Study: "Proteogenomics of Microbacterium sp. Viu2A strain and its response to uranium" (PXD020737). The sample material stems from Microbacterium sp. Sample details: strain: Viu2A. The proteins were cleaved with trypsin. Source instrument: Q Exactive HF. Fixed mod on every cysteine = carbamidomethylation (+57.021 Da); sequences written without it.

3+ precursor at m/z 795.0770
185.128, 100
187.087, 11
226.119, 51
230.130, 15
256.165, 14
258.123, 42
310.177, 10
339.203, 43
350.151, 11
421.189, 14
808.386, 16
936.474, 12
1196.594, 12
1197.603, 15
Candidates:
- IAAWYMPQIILM[Oxidation]KPDGTQYK - fairly confident
PTMs: oxidation on M12 | Molecular formula: C111H171N25O29S2 | Monoisotopic mass: 2382.2116 Da | Matched intensity: 97% | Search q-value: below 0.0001 | Stretches of unproven order: I1-A2, W4-I10, L11-M12, P14-Q18, Y19-K20
Matched peaks: 185.128 [b2] | 226.119 [int PQ] | 339.203 [int PQI] | 258.123 [int AW] | 808.386 [y7] | 1197.603 [y10+i] | 230.130 [int AW-CO] | 256.165 [b3] | 421.189 [int AWY] | 936.474 [y8] | 1196.594 [y10] | 350.151 [int WY] | 310.177 [y2]